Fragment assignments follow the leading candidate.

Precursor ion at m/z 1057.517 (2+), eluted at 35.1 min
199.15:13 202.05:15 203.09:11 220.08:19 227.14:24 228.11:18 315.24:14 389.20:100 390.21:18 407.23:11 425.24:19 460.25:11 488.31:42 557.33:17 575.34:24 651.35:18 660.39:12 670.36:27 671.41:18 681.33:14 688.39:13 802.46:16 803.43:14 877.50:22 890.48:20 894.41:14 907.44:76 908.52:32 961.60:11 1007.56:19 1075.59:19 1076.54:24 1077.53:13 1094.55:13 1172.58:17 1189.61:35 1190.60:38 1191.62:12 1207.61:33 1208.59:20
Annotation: 202.05: a3, 907.44: y8, 908.52: y8 iso1, 1076.54: b11-H2O, 1094.55: b11, 1172.58: y11-H2O, 1189.61: b12-H2O, 1190.60: y11, 1191.62: y11 iso1, 1207.61: b12, 1208.59: b12 iso1
Candidate: TGAAYLM[Oxidation]SLLGLDKDDESAK
Posterior probability: 0.60

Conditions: The sample comes from Nitrosopumilus maritimus SCM1. The sample: strain: SCM1; material: whole cells; medium: trace metal clean medium with 1 mM ammonia. Protease: trypsin. MS/MS acquired on Orbitrap Fusion. Low-resolution MS/MS; allow 0.5 m/z on fragment masses.